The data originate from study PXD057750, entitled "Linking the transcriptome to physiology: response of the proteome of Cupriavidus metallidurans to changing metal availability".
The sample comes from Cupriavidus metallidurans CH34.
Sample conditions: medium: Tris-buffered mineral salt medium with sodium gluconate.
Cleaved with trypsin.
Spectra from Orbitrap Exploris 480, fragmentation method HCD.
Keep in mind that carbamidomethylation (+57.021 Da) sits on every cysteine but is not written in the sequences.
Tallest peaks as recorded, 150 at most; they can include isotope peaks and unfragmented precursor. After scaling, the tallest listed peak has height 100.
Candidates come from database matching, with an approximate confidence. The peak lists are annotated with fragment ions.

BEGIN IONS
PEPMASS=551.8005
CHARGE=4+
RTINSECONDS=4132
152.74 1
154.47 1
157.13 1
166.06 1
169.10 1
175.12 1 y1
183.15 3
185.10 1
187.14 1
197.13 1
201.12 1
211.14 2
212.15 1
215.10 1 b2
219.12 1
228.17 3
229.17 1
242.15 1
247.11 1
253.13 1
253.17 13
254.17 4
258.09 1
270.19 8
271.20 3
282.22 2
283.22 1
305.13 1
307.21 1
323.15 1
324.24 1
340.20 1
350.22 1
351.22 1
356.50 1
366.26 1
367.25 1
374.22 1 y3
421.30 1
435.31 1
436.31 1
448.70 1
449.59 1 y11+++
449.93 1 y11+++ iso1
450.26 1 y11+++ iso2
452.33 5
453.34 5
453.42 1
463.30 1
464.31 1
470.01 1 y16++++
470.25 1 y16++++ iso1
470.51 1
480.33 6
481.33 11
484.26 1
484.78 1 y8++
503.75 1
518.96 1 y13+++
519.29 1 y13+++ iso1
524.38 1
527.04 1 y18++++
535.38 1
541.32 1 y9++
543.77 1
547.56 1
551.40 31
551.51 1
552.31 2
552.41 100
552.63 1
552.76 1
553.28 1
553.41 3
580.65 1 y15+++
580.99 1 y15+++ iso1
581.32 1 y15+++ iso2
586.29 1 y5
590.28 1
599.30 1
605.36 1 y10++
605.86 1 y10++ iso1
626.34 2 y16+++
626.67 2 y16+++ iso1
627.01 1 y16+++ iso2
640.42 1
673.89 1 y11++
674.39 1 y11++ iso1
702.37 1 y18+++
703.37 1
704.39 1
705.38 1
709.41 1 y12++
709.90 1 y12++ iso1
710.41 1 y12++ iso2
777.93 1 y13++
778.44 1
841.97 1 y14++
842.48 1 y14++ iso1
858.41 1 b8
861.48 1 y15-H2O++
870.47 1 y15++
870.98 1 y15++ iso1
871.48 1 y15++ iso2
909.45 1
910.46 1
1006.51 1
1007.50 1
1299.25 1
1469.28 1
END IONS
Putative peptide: VDIHGQHAHQLLLRPDAQR
Assignment confidence: 0.90
Error: +0.3 ppm
Explained intensity: 9%
Cleavages seen: 14 of 18
Protein's organism: Cupriavidus metallidurans
Measured neutral mass: 2203.173 Da
Cleavage: one end was not made by the enzyme
Stretches of unproven order: L12-R14, P15-D16, A17-Q18